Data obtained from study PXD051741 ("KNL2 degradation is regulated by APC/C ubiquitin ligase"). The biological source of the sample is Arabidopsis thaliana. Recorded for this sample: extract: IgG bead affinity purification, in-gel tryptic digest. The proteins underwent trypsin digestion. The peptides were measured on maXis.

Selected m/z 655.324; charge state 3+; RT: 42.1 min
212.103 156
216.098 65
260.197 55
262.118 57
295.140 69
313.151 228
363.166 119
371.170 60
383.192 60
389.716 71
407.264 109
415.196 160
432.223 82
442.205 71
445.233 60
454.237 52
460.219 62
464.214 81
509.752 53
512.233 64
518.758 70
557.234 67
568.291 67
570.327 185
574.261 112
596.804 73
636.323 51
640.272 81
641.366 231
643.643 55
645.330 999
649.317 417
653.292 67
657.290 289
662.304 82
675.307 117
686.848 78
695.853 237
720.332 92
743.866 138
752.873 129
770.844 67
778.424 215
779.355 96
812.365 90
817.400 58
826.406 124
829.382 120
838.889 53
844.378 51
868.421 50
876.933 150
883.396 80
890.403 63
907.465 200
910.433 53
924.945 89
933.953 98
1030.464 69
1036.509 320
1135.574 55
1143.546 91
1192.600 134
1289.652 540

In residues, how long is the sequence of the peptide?
17 residues long.

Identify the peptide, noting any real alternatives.
* PNTFNTPGVEEHAYFLK (99%)

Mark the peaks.
y11²⁺ 645.33; y11 1289.65; p-H2O³⁺ 649.32; y8 1036.51; y12²⁺ 695.85; y5 641.37; b3 313.15; y6 778.42; y7 907.47; y4 570.33; b2 212.10; y15²⁺ 876.93; y13-H2O²⁺ 743.87; y10 1192.60; y13²⁺ 752.87; y14²⁺ 826.41; b8 829.38; int. NTF 363.17; b6 675.31; b5 574.26; y3 407.26; y16²⁺ 933.95; b14²⁺ 779.36; y16-H2O²⁺ 924.95; a4 432.22; b12²⁺ 662.30; int. TFNT 464.21; y12-H2O²⁺ 686.85; y10²⁺ 596.80; y6²⁺ 389.72; b4-H2O 442.21; y8²⁺ 518.76; b3-H2O 295.14; b12-H2O²⁺ 653.29; y9²⁺ 568.29; b14-NH3²⁺ 770.84; b5-NH3 557.23; int. NT 216.10; int. PGVEE 512.23; b4 460.22; int. PGVE 383.19; y7-H2O²⁺ 445.23; y14-H2O²⁺ 817.40; int. FN 262.12; y2 260.20; y9 1135.57; y8-H2O²⁺ 509.75; b9-H2O 910.43; y7²⁺ 454.24; b15-NH3²⁺ 844.38; y11-H2O²⁺ 636.32; y15-NH3²⁺ 868.42